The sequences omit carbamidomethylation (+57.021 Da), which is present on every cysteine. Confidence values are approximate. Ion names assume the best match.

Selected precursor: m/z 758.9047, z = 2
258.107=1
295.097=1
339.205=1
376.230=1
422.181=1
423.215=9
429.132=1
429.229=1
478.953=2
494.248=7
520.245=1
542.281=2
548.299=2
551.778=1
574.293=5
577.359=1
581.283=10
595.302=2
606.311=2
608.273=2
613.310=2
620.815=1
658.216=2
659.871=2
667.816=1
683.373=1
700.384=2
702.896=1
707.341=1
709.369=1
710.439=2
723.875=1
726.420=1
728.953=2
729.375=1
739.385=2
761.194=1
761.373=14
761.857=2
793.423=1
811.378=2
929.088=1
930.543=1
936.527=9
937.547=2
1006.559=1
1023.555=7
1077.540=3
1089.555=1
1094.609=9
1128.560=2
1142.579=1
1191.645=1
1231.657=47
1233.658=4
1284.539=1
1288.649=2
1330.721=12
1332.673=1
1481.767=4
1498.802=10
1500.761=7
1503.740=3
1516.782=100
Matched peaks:
ion	m/z
y6	710.439
y8	936.527
y9	1023.555
y10	1094.609
y11	1231.657
y12	1330.721
b3	423.215
b4	494.248
b5	581.283
b10	1142.579
Match: WVHASPEHVVVTR
Chance of being right: 99%
Formula: C69H105N21O18
Protein: Inter-alpha-trypsin inhibitor heavy chain H4 (ITIH4, Q14624)
Protein positions: 793-805
Taxon: Homo sapiens
Observed mass: 1515.795 Da
Specificity: one end was not made by the enzyme

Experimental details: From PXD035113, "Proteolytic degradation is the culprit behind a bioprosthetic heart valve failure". Organism: Homo sapiens. Proteolysis: trypsin. The data come from maXis.